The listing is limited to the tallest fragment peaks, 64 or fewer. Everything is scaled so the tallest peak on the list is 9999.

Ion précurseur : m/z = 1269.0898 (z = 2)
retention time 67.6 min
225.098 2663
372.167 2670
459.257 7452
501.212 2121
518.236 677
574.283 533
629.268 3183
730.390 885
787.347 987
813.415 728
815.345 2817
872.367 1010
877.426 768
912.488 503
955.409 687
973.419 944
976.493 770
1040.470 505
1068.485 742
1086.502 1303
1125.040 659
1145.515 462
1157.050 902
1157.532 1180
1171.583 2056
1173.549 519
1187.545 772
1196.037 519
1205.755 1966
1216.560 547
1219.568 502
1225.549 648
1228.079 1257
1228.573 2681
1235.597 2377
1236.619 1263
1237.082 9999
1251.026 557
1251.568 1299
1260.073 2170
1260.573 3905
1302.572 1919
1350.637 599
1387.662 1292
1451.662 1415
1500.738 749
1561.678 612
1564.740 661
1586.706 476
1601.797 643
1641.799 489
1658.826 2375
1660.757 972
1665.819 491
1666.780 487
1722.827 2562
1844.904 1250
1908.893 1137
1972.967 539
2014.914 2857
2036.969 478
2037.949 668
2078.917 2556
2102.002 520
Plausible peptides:
#1 SHFEQWGTLTDC[Carbamidomethyl]VVM[Oxidation]RDPNTK [99%]
Mass error: +6.9 ppm
Cleavages seen: 18 of 20
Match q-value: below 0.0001
Annotation:
225.098 2663 b2
372.167 2670 b3
459.257 7452 y4
501.212 2121 b4
518.236 677 none
574.283 533 y5
629.268 3183 b5
730.390 885 y6
787.347 987 none
813.415 728 none
815.345 2817 b6
872.367 1010 b7
877.426 768 y7
912.488 503 y8-CH4SO
955.409 687 b8-H2O
973.419 944 b8
976.493 770 y8
1040.470 505 none
1068.485 742 b9-H2O
1086.502 1303 b9
1125.040 659 y19-CH4SO++
1145.515 462 b19++
1157.050 902 y19++
1157.532 1180 none
1171.583 2056 none
1173.549 519 none
1187.545 772 b10
1196.037 519 b20++
1205.755 1966 none
1216.560 547 y20-H2O++
1219.568 502 none
1225.549 648 y20++
1228.079 1257 none
1228.573 2681 none
1235.597 2377 y10
1236.619 1263 none
1237.082 9999 parent-CH4SO++
1251.026 557 none
1251.568 1299 none
1260.073 2170 parent-H2O++
1260.573 3905 parent-NH3++
1302.572 1919 b11
1350.637 599 y11
1387.662 1292 y12-CH4SO
1451.662 1415 y12
1500.738 749 none
1561.678 612 b13
1564.740 661 y13
1586.706 476 none
1601.797 643 y14-CH4SO
1641.799 489 none
1658.826 2375 y15-CH4SO
1660.757 972 b14
1665.819 491 y14
1666.780 487 none
1722.827 2562 y15
1844.904 1250 y16-CH4SO
1908.893 1137 y16
1972.967 539 y17-CH4SO
2014.914 2857 b17-CH4SO
2036.969 478 y17
2037.949 668 none
2078.917 2556 b17
2102.002 520 y18-CH4SO

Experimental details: The analysed material came from Homo sapiens. Recorded for this sample: material: cells; extract: anti-Flag immunoprecipitation. Proteins were proteolysed with trypsin. Mass spectrometer: Q Exactive HF. Fragmentation method: HCD.